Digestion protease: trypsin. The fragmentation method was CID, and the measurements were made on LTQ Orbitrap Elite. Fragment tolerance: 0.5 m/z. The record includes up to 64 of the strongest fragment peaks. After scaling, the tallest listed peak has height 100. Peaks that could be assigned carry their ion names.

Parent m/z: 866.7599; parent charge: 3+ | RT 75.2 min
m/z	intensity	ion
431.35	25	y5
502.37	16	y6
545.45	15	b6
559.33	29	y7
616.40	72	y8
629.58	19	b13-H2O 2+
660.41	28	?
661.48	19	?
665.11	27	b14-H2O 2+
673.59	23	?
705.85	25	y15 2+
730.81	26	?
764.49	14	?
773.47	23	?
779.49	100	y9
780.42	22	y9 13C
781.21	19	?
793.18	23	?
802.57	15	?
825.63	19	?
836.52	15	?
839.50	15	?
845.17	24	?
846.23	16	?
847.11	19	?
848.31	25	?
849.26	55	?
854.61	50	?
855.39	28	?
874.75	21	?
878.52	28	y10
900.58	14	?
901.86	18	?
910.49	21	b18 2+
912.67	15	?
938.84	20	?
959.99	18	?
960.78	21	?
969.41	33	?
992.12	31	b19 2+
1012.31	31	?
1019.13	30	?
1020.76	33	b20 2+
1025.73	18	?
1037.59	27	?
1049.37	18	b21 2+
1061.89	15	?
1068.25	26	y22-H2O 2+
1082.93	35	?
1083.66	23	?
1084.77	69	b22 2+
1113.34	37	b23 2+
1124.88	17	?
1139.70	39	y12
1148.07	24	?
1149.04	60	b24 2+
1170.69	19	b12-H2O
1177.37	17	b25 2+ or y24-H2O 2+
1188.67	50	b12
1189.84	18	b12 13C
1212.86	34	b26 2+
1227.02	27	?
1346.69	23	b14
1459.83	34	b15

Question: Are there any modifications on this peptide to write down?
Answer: Yes. To report: oxidation on M17.

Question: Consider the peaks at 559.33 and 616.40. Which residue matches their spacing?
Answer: The difference is 57.07, which corresponds to glycine (G), residue mass 57.02.

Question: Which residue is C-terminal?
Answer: Arginine [R].

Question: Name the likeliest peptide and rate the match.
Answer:
- IGGAFVQAESEVSAINM(ox)VYGGAGAGAR, probability 0.99

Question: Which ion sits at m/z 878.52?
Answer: The peak at m/z 878.52 is assigned to y10, which represents the last 10 residues (VYGGAGAGAR), charge 1+.